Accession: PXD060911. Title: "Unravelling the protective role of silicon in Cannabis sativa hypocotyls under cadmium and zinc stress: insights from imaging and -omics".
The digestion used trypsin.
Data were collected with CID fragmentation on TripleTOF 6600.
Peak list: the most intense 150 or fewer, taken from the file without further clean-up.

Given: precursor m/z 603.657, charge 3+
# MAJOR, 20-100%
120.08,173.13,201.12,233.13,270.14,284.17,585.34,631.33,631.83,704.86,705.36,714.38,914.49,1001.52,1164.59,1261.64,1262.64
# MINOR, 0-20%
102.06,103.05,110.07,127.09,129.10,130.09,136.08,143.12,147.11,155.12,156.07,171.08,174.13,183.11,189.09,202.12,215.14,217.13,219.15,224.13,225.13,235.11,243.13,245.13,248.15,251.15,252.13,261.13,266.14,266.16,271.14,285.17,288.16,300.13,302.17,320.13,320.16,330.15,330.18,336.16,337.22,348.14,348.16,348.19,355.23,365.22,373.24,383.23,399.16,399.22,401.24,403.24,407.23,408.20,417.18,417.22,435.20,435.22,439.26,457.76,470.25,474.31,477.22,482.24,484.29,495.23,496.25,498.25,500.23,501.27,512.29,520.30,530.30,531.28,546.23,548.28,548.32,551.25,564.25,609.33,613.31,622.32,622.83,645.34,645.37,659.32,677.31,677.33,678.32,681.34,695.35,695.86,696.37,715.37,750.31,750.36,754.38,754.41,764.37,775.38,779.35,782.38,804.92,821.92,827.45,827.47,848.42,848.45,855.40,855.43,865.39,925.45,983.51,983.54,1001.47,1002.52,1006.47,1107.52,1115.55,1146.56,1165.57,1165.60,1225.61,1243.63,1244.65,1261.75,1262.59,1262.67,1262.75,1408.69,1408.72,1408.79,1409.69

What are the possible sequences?
ISTVFPYSSLETSIHK
Match confidence: confident
Runners-up: n/a

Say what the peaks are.
102.06 [imm(E)]; 110.07 [imm(H)]; 120.08 [imm(F)]; 129.10 [y1-H2O]; 130.09 [y1-NH3]; 136.08 [imm(Y)]; 147.11 [y1]; 173.13 [a2]; 183.11 [b2-H2O]; 201.12 [b2]; 215.14 [internal LE-CO]; 243.13 [internal LE]; 245.13 [internal FP]; 270.14 [internal STV-H2O]; 284.17 [y2]; 288.16 [internal STV]; 302.17 [b3]; 330.18 [internal TVF-H2O]; 348.19 [internal TVF]; 383.23 [b4-H2O]; 401.24 [b4]; 435.22 [internal STVF]; 457.76 [y8²⁺]; 484.29 [y4]; 495.23 [internal FPYS]; 501.27 [y9²⁺]; 530.30 [b5-H2O]; 548.32 [b5]; 585.34 [y5]; 622.32 [y11-H2O²⁺]; 622.83 [y11-H2O²⁺ isotope]; 631.33 [y11²⁺]; 631.83 [y11²⁺ isotope]; 645.37 [b6]; 695.86 [y12-H2O²⁺]; 696.37 [y6-H2O]; 704.86 [y12²⁺]; 705.36 [y12²⁺ isotope]; 714.38 [y6]; 754.41 [y13²⁺]; 804.92 [y14²⁺]; 827.47 [y7]; 914.49 [y8]; 983.51 [y9-H2O]; 1001.52 [y9]; 1002.52 [y9 isotope]; 1146.56 [y10-H2O]; 1164.59 [y10]; 1165.60 [y10 isotope]; 1243.63 [y11-H2O]; 1261.64 [y11]; 1262.64 [y11 isotope]; 1408.72 [y12]

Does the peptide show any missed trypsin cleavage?
Count: 0.